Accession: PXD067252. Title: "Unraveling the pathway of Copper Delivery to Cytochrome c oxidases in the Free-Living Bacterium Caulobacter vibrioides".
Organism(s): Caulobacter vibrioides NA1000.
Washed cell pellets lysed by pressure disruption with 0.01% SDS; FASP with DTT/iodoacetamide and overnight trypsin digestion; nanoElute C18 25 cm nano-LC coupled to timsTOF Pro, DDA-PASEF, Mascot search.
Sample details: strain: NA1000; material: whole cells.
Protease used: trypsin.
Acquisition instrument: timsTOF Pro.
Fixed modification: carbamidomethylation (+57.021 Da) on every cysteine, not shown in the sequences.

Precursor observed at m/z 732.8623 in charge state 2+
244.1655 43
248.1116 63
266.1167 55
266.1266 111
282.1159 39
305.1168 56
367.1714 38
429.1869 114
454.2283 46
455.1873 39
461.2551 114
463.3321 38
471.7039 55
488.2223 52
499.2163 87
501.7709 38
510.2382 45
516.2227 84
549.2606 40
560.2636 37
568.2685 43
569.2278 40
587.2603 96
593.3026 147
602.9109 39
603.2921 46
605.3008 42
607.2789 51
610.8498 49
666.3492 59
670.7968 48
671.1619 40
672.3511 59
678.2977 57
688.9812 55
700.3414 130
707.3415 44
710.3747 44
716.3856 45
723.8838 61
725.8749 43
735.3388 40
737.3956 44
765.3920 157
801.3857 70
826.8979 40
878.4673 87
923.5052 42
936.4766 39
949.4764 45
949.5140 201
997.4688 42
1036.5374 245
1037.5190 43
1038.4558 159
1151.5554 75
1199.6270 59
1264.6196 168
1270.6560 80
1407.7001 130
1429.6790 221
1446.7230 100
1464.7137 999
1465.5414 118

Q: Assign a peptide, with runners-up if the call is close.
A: GHAYSALTAFEAAR (99%)

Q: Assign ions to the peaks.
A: 593.3026 [y5]; 765.3920 [y7]; 878.4673 [y8]; 949.5140 [y9]; 1036.5374 [y10]; 1199.6270 [y11]; 1270.6560 [y12]; 1407.7001 [y13]; 266.1266 [b3]; 429.1869 [b4]; 516.2227 [b5]; 587.2603 [b6]; 700.3414 [b7]; 801.3857 [b8]; 248.1116 [b3-H2O]; 488.2223 [a5]; 672.3511 [a7]

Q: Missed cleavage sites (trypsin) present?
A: Zero missed sites.

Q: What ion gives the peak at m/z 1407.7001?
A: Ion: y13. m/z: 1407.7001. Corresponds to the last 13 residues (HAYSALTAFEAAR), charge 1+.

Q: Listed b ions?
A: b3, b4, b5, b6, b7 and b8.